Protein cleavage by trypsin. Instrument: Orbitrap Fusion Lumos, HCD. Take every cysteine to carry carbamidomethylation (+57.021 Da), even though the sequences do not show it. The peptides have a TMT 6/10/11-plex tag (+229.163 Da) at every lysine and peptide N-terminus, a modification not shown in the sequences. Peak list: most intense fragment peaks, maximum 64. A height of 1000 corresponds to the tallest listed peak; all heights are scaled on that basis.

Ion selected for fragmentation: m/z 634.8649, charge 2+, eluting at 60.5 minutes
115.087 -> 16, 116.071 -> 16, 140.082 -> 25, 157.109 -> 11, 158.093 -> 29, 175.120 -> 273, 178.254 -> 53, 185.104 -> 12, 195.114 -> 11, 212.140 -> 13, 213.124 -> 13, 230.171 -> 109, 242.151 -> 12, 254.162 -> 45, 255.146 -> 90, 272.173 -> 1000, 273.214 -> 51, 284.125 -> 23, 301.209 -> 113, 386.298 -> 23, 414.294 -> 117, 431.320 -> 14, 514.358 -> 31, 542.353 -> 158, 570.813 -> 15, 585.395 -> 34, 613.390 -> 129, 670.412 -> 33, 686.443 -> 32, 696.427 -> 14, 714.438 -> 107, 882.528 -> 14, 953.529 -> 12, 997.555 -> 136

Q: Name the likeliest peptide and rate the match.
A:
#1 ALQATPADPR | 0.99

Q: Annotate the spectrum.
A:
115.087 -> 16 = n/a, 116.071 -> 16 = n/a, 140.082 -> 25 = n/a, 157.109 -> 11 = y1-H2O, 158.093 -> 29 = y1-NH3, 175.120 -> 273 = y1, 178.254 -> 53 = n/a, 185.104 -> 12 = n/a, 195.114 -> 11 = n/a, 212.140 -> 13 = n/a, 213.124 -> 13 = n/a, 230.171 -> 109 = cleaved tag, 242.151 -> 12 = int(LQ), 254.162 -> 45 = y2-H2O, 255.146 -> 90 = y2-NH3, 272.173 -> 1000 = y2, 273.214 -> 51 = a1, 284.125 -> 23 = int(PAD), 301.209 -> 113 = b1, 386.298 -> 23 = a2, 414.294 -> 117 = b2, 431.320 -> 14 = n/a, 514.358 -> 31 = a3, 542.353 -> 158 = b3, 570.813 -> 15 = n/a, 585.395 -> 34 = a4, 613.390 -> 129 = b4, 670.412 -> 33 = n/a, 686.443 -> 32 = a5, 696.427 -> 14 = b5-H2O, 714.438 -> 107 = b5, 882.528 -> 14 = b7, 953.529 -> 12 = n/a, 997.555 -> 136 = b8

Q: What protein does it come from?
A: RNA-binding S4 domain protein (Dhaf_4044, B8FT38), residues 95 to 104.